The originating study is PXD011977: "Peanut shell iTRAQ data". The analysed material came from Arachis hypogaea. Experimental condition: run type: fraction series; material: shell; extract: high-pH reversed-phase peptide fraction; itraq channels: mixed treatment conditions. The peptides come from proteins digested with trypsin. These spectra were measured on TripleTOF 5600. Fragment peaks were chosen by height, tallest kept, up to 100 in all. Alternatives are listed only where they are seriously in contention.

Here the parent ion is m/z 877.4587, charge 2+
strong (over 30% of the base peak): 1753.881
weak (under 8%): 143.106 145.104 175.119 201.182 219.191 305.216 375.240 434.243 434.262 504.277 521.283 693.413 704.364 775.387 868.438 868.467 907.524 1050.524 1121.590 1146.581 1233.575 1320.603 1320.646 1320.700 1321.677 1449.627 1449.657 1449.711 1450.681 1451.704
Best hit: (+304.21)-ESSGSLNAAEELSR, 0.99
Chemical formula: C64[13C]7H120N21[15N]O29; Calculated monoisotopic mass: 1752.8797 Da; Precursor error: +13.2 ppm; Matched intensity: 16%; Backbone bonds with an ion: 9 of 13; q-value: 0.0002; Measured neutral mass: 1752.903 Da; Residues the ladder does not order: G4-N7, L12-S13
Identified fragments: 175.12 [y1], 305.22 [cleaved tag], 375.24 [y3], 434.26 [b1], 504.28 [y4], 521.28 [b2], 704.36 [y6], 775.39 [y7], 868.44 [precursor-H2O 2+], 1050.52 [b8], 1121.59 [b9], 1146.58 [y11], 1233.58 [b10-NH3], 1320.65 [y13]